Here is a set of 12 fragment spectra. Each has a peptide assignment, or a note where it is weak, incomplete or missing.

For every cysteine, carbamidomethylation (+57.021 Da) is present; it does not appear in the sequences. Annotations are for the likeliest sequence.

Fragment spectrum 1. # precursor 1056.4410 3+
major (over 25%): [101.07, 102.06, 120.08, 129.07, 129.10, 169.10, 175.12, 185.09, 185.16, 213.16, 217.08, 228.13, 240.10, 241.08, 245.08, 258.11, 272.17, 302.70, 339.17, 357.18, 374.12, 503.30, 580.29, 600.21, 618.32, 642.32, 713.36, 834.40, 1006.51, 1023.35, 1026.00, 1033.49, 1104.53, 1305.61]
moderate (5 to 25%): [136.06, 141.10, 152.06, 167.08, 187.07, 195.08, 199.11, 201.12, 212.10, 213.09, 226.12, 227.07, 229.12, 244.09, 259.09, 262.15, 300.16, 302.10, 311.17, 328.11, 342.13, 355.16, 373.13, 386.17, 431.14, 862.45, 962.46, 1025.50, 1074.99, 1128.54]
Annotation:
* 175.12 = y1
* 258.11 = b2
* 1033.49 = y9
* 102.06 = a1
* 240.10 = b2-18
* 374.12 = EED internal
* 1104.53 = y10
* 339.17 = b3-18
* 101.07 = immonium Q
* 834.40 = y7
* 241.08 = b2-17
* 503.30 = y4
* 618.32 = y5
* 600.21 = VQY(+79.97)E internal
* 357.18 = b3
* 962.46 = y8
* 262.15 = y2
* 431.14 = EDDA internal
Candidate: EQVQY(+79.97)EEDDAESTQMSLAAQTDDIQSR [45%] / EQVQYEEDDAESTQMS(+79.97)LAAQTDDIQSR [35%] / EQVQYEEDDAES(+79.97)TQMSLAAQTDDIQSR [5%] / EQVQYEEDDAEST(+79.97)QMSLAAQTDDIQSR [5%]
Positional isomers that this scan does not fully resolve.
Source protein: Eukaryotic translation initiation factor 3 subunit L (NCU06279, Q7SB62); Measured neutral mass: 3166.301 Da

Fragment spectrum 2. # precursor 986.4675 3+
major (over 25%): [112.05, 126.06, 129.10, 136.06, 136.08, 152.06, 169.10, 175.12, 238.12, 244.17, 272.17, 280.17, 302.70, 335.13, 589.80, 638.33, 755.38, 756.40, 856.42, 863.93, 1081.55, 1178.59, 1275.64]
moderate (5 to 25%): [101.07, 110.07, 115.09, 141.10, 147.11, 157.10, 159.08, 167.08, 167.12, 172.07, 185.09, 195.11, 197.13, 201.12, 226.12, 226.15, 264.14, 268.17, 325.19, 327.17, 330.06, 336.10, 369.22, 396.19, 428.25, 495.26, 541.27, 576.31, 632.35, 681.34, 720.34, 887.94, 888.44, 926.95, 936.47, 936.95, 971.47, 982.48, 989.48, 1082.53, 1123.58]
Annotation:
* 589.80 = y12^2
* 638.33 = y13^2
* 755.38 = y8
* 1081.55 = y11
* 1178.59 = y12
* 1275.64 = y13
* 272.17 = y2
* 175.12 = y1
* 856.42 = y9
* 495.26 = b6-98
* 101.07 = immonium Q
* 327.17 = PQT internal
* 541.27 = y11^2
* 268.17 = PAV internal
* 396.19 = b5-98
* 110.07 = immonium H
* 264.14 = y5-17^2
* 336.10 = S(+79.97)PA internal
* 159.08 = b2
Candidate: TGS(+79.97)PAVTPGPGHNLSAASPPPQTPGGSQGPR [40%] / TGSPAVT(+79.97)PGPGHNLSAASPPPQTPGGSQGPR [25%] / TGSPAVTPGPGHNLS(+79.97)AASPPPQTPGGSQGPR [10%] / TGSPAVTPGPGHNLSAAS(+79.97)PPPQTPGGSQGPR [10%]
Positional isomers that this scan does not fully resolve.
Source protein: Transcription initiation factor TFIID subunit 7 (NCU03095, Q7SCZ2); Measured neutral mass: 2956.381 Da

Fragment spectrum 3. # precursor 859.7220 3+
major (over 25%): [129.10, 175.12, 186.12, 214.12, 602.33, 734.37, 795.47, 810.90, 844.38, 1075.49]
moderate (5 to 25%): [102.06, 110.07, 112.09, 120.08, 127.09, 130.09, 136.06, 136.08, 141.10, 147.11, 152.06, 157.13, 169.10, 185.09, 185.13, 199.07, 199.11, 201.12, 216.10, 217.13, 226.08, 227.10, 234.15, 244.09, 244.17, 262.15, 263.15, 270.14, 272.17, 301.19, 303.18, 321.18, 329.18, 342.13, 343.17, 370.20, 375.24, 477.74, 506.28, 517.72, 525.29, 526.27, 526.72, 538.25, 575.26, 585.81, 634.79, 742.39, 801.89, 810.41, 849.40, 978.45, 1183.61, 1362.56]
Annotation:
* 175.12 = y1
* 602.33 = y6
* 517.72 = b8-18^2
* 1183.61 = y13-98
* 526.72 = b8^2
* 526.27 = b9-98^2
* 575.26 = b9^2
* 120.08 = immonium F
* 102.06 = immonium E
* 742.39 = y8-98
* 477.74 = b8-98^2
* 370.20 = b6-98^2
* 329.18 = SAVA internal
* 263.15 = b4-98^2
* 525.29 = b4-98
* 303.18 = y3
* 112.09 = immonium R-17
Candidate: RRET(+79.97)VDTNPFPSSAVAS(+79.97)PTTAGR [85%]
Source protein: GYF domain-containing protein (NCU09657, Q7S266); Measured neutral mass: 2576.144 Da

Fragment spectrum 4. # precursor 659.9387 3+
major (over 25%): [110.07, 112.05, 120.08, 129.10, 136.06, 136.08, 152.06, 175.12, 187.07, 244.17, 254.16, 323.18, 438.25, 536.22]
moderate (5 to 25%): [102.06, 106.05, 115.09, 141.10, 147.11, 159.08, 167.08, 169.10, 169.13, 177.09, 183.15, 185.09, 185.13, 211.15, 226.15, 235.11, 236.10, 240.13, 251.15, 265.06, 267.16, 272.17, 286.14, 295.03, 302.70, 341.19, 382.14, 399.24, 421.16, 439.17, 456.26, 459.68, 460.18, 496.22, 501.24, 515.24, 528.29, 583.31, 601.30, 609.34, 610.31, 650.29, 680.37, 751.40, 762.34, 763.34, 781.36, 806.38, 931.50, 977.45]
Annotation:
* 120.08 = immonium F
* 175.12 = y1
* 136.08 = immonium Y
* 235.11 = a2
* 102.06 = immonium E
* 609.34 = y5
* 751.40 = y7
* 680.37 = y6
Candidate: DFS(+79.97)S(+79.97)GSGEKTAAAYAISR [15%] / DFS(+79.97)SGS(+79.97)GEKTAAAYAISR [10%] / DFSS(+79.97)GS(+79.97)GEKTAAAYAISR [10%] / DFSS(+79.97)GSGEKT(+79.97)AAAYAISR [10%]
Positional isomers that this scan does not fully resolve.
Measured neutral mass: 1976.794 Da

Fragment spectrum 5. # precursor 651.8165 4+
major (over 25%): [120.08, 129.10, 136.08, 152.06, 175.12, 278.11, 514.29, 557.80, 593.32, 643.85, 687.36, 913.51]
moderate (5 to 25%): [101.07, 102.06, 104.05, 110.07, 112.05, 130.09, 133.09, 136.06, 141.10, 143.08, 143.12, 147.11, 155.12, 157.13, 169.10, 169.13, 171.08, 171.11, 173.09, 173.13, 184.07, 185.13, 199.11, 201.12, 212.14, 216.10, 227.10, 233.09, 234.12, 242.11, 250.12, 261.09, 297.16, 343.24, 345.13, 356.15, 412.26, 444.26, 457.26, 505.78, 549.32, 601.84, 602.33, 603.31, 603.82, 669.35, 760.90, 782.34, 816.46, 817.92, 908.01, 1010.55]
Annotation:
* 120.08 = immonium F
* 687.36 = y14^2
* 175.12 = y1
* 514.29 = y10^2
* 643.85 = y13^2
* 593.32 = y12^2
* 557.80 = y11^2
* 760.90 = y15^2
* 444.26 = y4
* 817.92 = y16^2
* 212.14 = b2-18
* 505.78 = y10-17^2
* 1010.55 = y10-17
* 782.34 = b7
* 412.26 = b4-18
Candidate: KTSIS(+79.97)ANTSNFSTASPATASRPATR [35%] / KTS(+79.97)ISANTSNFSTASPATASRPATR [30%] / KT(+79.97)SISANTSNFSTASPATASRPATR [15%]
Positional isomers that this scan does not fully resolve.
Measured neutral mass: 2603.237 Da

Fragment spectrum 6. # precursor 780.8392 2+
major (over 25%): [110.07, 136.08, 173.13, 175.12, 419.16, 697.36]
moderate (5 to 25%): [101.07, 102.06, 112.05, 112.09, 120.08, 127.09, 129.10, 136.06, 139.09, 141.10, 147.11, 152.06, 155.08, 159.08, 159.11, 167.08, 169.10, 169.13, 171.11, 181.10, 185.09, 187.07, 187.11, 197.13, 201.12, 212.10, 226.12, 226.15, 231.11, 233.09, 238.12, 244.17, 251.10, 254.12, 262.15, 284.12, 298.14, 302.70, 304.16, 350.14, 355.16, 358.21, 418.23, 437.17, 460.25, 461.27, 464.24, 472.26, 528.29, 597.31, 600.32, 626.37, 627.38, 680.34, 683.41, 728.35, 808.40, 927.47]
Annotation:
* 136.08 = immonium Y
* 697.36 = y8
* 419.16 = b4-18
* 927.47 = y10-98
* 187.07 = b2
* 120.08 = immonium F
* 129.10 = y1-18
* 159.08 = a2
* 350.14 = b3
* 358.21 = y4
* 464.24 = y10-98^2
* 437.17 = b4
* 244.17 = y2
* 226.12 = PGA internal
* 147.11 = y1
* 600.32 = y7
* 212.10 = GGP internal
* 680.34 = y8-17
* 472.26 = y5
* 226.15 = y2-18
Candidate: DAYSVFT(+79.97)PGANGGPK [99%]
Source protein: protein-tyrosine-phosphatase (NCU05364, Q1K8L1); Measured neutral mass: 1559.664 Da

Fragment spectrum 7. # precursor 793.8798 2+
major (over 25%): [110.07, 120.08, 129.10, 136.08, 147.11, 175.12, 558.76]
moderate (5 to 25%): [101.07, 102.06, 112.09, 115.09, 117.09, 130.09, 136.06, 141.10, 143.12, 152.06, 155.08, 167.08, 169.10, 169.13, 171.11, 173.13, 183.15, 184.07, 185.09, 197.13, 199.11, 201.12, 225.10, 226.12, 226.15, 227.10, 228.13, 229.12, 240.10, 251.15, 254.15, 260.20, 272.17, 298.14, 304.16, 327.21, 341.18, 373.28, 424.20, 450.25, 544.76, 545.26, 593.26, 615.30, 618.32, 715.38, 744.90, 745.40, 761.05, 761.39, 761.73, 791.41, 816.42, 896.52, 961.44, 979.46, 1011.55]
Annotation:
* 110.07 = immonium H
* 129.10 = y1-18
* 147.11 = y1
* 558.76 = b11-98^2
* 254.15 = b3-98
* 979.46 = b10-98
* 130.09 = y1-17
* 260.20 = y2
* 618.32 = y11^2
* 102.06 = immonium E
* 745.40 = p-98^2 isotope
* 744.90 = p-98^2
* 1011.55 = y9
* 373.28 = y3
* 615.30 = b12-98^2
* 341.18 = b4-98
* 896.52 = y8
Candidate: S(+79.97)ALSHDGESLHLLK [98%]
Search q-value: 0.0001; Source protein: Autophagy-related protein 11 (apg-8, Q7S055); Measured neutral mass: 1585.745 Da

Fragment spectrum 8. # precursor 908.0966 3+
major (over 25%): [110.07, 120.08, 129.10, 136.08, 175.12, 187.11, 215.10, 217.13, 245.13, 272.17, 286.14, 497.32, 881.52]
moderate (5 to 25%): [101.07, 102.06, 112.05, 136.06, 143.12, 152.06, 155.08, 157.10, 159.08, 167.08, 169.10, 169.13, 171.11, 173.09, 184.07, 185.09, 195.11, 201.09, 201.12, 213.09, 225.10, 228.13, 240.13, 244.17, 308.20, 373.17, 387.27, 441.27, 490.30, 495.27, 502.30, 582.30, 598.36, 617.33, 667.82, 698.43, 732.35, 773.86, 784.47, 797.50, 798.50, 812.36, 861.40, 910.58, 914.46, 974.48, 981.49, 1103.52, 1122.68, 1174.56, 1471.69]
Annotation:
* 881.52 = y8
* 175.12 = y1
* 136.08 = immonium Y
* 497.32 = y4
* 441.27 = y8^2
* 1122.68 = y11
* 201.09 = b2
* 228.13 = VGA internal
* 173.09 = a2
* 598.36 = y5
* 784.47 = y7
* 812.36 = b8-98
* 102.06 = immonium E
Candidate: AES(+79.97)PSDRSPDSEYVGALPSVTPPKR [55%] / AESPSDRS(+79.97)PDSEYVGALPSVTPPKR [15%] / AESPS(+79.97)DRSPDSEYVGALPSVTPPKR [10%]
Positional isomers that this scan does not fully resolve.
Source protein: Triacylglycerol lipase (NCU02148, Q7SER8); Measured neutral mass: 2721.268 Da

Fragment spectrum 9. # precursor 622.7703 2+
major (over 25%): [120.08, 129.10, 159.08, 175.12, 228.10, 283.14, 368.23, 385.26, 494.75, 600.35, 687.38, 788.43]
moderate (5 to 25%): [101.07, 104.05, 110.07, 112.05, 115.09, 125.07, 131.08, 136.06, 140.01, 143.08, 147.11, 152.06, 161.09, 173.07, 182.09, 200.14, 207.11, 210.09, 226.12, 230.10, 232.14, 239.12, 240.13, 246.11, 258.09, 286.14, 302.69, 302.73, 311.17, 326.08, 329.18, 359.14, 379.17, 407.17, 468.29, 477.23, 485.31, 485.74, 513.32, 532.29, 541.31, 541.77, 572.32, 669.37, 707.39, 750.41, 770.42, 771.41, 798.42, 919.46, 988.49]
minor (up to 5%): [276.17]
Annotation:
* 385.26 = y3
* 687.38 = y6
* 788.43 = y7
* 175.12 = y1
* 228.10 = b3-98
* 600.35 = y5
* 368.23 = y3-17
* 494.75 = y9-98^2
* 159.08 = b2
* 104.05 = immonium M
* 770.42 = y7-18
* 513.32 = y4
* 919.46 = y8
* 326.08 = b3
* 669.37 = y6-18
* 131.08 = a2
* 359.14 = b4-98
* 988.49 = y9-98
* 226.12 = QP internal
* 101.07 = immonium Q
Candidate: TGS(+79.97)MTSSQPLR [99%]
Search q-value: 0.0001; Source protein: Autophagy-related protein 3 (apg-3, Q7SDY2); Measured neutral mass: 1243.526 Da

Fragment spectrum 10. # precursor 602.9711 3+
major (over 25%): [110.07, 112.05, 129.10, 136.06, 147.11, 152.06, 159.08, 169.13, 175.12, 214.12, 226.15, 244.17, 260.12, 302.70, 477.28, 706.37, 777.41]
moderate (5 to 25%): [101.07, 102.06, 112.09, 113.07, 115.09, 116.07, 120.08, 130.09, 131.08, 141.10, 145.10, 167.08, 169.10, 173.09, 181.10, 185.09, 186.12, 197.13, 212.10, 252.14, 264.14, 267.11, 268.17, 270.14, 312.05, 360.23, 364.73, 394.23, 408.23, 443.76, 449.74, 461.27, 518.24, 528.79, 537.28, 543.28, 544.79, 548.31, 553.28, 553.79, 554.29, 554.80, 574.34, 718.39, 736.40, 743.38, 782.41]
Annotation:
* 129.10 = y1-18
* 777.41 = y8
* 159.08 = b2
* 706.37 = y7
* 147.11 = y1
* 260.12 = b3
* 736.40 = b8-98
* 130.09 = y1-17
* 131.08 = a2
* 528.79 = y11-98^2
* 268.17 = PVA internal
* 360.23 = y3
* 548.31 = y5
* 461.27 = y4
Candidate: TGTPKPAT(+79.97)PVAGTSTNVK [99%]
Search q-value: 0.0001; Source protein: Ubiquitin fusion degradation protein (NCU06856, Q1K8J9); Measured neutral mass: 1805.891 Da

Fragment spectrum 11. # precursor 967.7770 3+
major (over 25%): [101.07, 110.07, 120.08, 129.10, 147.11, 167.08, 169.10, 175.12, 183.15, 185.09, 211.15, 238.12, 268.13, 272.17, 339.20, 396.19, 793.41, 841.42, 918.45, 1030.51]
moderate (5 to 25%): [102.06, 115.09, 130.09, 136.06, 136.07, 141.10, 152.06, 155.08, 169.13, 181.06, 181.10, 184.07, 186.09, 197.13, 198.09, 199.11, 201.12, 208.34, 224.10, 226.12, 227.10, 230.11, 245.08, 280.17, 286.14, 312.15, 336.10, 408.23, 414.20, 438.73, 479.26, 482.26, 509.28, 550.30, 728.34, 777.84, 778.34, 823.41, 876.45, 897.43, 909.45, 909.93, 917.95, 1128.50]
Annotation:
* 120.08 = immonium F
* 841.42 = b8
* 129.10 = y1-18
* 793.41 = y7
* 268.13 = PST-18 internal
* 147.11 = y1
* 110.07 = immonium H
* 1030.51 = y10-98
* 339.20 = PIQ internal
* 101.07 = immonium Q
* 728.34 = b7
* 130.09 = y1-17
* 102.06 = immonium E
* 336.10 = PGT(+79.97) internal
* 438.73 = y8-98^2
* 482.26 = y4
* 1128.50 = y10
* 823.41 = b8-18
* 312.15 = PVD internal
* 286.14 = PST internal
* 876.45 = y8-98
Candidate: LGHSEFGLPIQS(+79.97)AAPSTPGT(+79.97)PVDSTFK [35%] / LGHSEFGLPIQSAAPST(+79.97)PGT(+79.97)PVDSTFK [30%] / LGHSEFGLPIQSAAPS(+79.97)TPGT(+79.97)PVDSTFK [25%]
Positional isomers that this scan does not fully resolve.
Source protein: Acetyl-CoA carboxylase (NCU08535, Q7SBL5); Measured neutral mass: 2900.309 Da

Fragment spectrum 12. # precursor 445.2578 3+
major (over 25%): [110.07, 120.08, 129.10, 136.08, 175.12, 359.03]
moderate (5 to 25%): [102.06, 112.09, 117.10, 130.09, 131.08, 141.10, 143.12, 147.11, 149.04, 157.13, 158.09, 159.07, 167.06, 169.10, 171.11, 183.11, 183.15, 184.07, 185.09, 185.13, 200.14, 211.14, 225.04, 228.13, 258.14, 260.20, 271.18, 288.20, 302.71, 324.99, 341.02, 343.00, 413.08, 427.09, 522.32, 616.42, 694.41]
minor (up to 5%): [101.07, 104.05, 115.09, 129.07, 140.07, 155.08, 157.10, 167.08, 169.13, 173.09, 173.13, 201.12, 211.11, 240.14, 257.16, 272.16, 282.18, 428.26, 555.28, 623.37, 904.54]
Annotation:
* 110.07 = immonium H
* 175.12 = y1
* 200.14 = a2
* 522.32 = y4
* 694.41 = y6
* 228.13 = b2
* 288.20 = y2
* 158.09 = y1-17
* 271.18 = y2-17
* 112.09 = immonium R-17
* 101.07 = immonium Q
* 904.54 = y8
* 211.11 = b2-17
* 282.18 = PLA internal
* 623.37 = y5
Candidate: VQTTPLATPHLR [99%]
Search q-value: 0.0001; Source protein: Uncharacterized protein (NCU07192, Q1K5V2); Measured neutral mass: 1332.752 Da

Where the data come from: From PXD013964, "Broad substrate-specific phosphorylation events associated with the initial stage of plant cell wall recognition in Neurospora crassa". The sample was obtained from Neurospora crassa. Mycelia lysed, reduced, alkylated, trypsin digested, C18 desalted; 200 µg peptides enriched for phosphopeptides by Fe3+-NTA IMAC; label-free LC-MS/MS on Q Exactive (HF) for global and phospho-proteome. Enzyme: trypsin.